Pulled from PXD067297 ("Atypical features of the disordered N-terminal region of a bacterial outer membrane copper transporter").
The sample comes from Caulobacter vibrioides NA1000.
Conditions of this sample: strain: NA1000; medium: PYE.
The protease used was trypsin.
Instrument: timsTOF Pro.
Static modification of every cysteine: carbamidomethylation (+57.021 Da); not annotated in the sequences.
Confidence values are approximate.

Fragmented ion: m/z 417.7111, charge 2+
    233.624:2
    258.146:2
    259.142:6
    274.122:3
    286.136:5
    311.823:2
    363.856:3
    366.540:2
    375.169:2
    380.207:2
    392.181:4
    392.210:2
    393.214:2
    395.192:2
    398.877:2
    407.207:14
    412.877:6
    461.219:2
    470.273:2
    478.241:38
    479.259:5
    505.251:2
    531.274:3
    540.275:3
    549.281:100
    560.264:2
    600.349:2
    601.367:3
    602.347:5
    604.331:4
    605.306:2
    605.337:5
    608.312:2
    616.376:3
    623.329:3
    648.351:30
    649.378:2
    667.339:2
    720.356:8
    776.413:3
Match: DAVAAMTR - 0.99
Modified residues: none
Elemental formula: C33H59N11O12S
Calculated mass: 833.4065 Da
Precursor mass error: +1.3 ppm
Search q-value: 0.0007
From protein: D,D-heptose 1,7-bisphosphate phosphatase (CCNA_03731, A0A0H3CCB7)
Location: 42-49
Taxon: Caulobacter vibrioides
Precursor neutral mass: 833.408 Da
Residues the ladder does not order: D1-A2, M6-R8
Peaks accounted for: 258.146 is a3 | 259.142 is y2-NH3 | 274.122 is int. AAM | 286.136 is b3 | 375.169 is int. AAMT | 407.207 is y3 | 461.219 is y4-NH3 | 478.241 is y4 | 531.274 is y5-H2O | 549.281 is y5 | 648.351 is y6